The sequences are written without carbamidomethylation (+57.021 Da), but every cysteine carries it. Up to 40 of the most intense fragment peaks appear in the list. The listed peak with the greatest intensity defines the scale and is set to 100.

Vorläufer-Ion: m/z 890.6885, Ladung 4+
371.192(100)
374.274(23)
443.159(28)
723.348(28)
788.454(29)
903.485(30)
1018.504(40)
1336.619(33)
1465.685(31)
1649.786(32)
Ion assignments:
mz,ion
374.27,y3
788.45,y7
903.49,y8
1018.50,y9
1465.69,y13
1649.79,y15
371.19,b3
Peptide: IQELQM[Oxidation]TTQVGDNTHVVAIEGNFDDAQTNVKK
Estimated probability: 60%
Also possible: none close
Observed mass: 3558.725 Da

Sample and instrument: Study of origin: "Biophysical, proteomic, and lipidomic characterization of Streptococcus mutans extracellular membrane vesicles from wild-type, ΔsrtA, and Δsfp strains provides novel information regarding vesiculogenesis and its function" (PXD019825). The sample was sourced from Streptococcus mutans serotype C. Sample details: material: cytoplasmic membrane; medium: Terleckyj defined medium; genotype: srtA deletion. The proteins underwent trypsin digestion. Spectra were acquired on Q Exactive HF.